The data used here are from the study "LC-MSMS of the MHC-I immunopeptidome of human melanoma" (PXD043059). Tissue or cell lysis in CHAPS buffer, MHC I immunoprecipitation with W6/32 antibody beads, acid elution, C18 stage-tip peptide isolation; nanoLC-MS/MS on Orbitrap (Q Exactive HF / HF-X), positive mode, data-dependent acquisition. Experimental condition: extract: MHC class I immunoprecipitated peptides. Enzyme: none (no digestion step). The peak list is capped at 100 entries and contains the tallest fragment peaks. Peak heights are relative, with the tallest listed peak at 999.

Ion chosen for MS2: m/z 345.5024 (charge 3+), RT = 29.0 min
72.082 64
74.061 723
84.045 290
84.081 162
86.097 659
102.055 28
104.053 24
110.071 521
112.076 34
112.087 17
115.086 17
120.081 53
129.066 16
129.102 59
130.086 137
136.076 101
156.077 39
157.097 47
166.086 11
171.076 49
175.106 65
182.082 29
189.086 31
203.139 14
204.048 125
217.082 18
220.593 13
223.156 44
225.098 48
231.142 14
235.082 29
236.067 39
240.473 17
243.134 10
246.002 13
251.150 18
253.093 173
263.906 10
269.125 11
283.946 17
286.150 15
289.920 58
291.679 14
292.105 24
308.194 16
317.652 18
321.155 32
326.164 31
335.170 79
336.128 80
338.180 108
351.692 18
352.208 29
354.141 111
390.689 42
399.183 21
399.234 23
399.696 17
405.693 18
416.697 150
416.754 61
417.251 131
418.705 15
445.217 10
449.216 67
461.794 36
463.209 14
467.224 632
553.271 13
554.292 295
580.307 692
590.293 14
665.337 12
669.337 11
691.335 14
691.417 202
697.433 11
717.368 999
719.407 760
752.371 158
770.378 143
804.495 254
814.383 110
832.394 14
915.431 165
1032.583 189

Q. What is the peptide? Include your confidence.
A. {"TTDHIERY": "99%"}

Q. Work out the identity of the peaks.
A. a1 74.061, Imm-E-18 84.045, Imm-L/I 86.097, Imm-E 102.055, Imm-H 110.071, Imm-R-17 112.087, Imm-Y 136.076, a2 175.106, y1 182.082, internal TD-28 189.086, internal TD 217.082, internal HI-28 223.156, internal DH-28 225.098, internal IE 243.134, internal HI 251.150, internal DH 253.093, internal ER 286.150, y2-17 321.155, internal TDH-18 336.128, y2 338.180, internal TDH 354.141, internal IER 399.234, y6^2+ 416.697, b7-17^2+ 418.705, y3-18 449.216, y3 467.224, y4 580.307, y5 717.368, y6-18 814.383, y6 832.394, y7-18 915.431